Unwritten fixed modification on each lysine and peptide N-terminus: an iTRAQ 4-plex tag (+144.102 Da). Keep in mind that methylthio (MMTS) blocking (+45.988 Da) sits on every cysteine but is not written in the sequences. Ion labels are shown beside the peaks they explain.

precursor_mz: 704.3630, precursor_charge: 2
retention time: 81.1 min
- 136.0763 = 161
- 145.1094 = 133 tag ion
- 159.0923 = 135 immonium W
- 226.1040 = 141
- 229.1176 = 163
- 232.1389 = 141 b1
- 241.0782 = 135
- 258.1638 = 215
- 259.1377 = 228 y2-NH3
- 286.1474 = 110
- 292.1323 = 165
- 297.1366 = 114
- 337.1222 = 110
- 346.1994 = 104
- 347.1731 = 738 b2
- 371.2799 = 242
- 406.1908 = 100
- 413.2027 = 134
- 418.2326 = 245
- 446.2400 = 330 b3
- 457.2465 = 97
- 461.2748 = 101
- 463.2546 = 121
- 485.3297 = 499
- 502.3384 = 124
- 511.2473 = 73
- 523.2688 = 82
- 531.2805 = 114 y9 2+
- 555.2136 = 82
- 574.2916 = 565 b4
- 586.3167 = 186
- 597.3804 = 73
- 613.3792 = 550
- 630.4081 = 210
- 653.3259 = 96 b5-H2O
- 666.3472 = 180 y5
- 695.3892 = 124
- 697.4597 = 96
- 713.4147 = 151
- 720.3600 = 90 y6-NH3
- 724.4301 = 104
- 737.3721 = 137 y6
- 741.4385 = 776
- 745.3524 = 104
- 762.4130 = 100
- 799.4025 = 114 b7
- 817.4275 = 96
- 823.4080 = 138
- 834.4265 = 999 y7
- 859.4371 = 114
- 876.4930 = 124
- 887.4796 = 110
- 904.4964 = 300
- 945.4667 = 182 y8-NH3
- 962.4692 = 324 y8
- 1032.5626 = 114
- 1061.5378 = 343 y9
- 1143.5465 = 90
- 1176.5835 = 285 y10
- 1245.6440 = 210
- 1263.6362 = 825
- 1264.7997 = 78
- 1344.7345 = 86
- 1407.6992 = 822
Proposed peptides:
- SDVQPAGWFTR - 0.99
PTMs: only the fixed ones; Calculated monoisotopic mass: 1406.7064 Da; Error: +3.5 ppm; Cleavages seen: 7 of 10; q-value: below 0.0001; Protein: serine-type D-Ala-D-Ala carboxypeptidase (DN052_10900, A0A2W1K3A4); Protein positions: 370-380; Species: Acidithiobacillus ferrooxidans; Precursor neutral mass: 1406.711 Da
Another precursor seems to contribute: LLNQQYQEEV [z=2] - 371.2799 b2, 613.3792 b4, 741.4385 b5, 904.4964 b6, 1032.5626 b7

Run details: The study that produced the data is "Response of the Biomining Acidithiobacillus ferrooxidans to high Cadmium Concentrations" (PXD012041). Organism(s): Acidithiobacillus ferrooxidans ATCC 53993. Recorded for this sample: strain: ATCC 53993; material: cells; itraq mix: control (114), adapted to 100 mM CdSO4 (115), 60 min shock in 75 mM CdSO4 (116). Protease: trypsin. The experiment used TripleTOF 5600 as its mass spectrometer.